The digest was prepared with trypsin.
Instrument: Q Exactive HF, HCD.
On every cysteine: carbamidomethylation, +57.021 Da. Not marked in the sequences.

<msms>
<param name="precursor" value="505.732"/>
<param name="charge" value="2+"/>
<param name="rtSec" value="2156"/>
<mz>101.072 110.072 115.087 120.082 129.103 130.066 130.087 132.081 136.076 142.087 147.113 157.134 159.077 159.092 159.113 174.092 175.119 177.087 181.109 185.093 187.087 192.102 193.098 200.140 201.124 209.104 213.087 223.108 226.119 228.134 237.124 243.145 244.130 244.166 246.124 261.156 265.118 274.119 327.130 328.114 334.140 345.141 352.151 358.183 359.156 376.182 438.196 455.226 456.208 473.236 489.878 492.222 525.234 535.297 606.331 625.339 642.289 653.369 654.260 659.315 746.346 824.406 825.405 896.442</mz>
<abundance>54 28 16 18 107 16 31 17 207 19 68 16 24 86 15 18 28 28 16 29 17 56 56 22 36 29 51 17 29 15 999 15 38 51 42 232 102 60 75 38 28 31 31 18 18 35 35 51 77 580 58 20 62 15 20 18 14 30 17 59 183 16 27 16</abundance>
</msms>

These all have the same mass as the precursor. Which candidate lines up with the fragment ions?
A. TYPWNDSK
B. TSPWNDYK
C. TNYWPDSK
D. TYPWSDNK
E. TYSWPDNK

The answer is E.

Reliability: almost certain
Annotated peaks:
* 129.103 = y1-H2O
* 130.087 = y1-NH3
* 136.076 = imm Y
* 147.113 = y1
* 159.092 = imm W
* 185.093 = int. PD-CO
* 213.087 = int. PD
* 237.124 = y4²⁺
* 243.145 = y2-H2O
* 244.130 = y2-NH3
* 246.124 = int. SW-CO
* 261.156 = y2
* 265.118 = b2
* 274.119 = int. SW
* 327.130 = int. PDN
* 334.140 = b3-H2O
* 352.151 = b3
* 359.156 = y3-NH3
* 376.182 = y3
* 455.226 = y4-H2O
* 456.208 = y4-NH3
* 473.236 = y4
* 642.289 = y5-NH3
* 659.315 = y5
* 746.346 = y6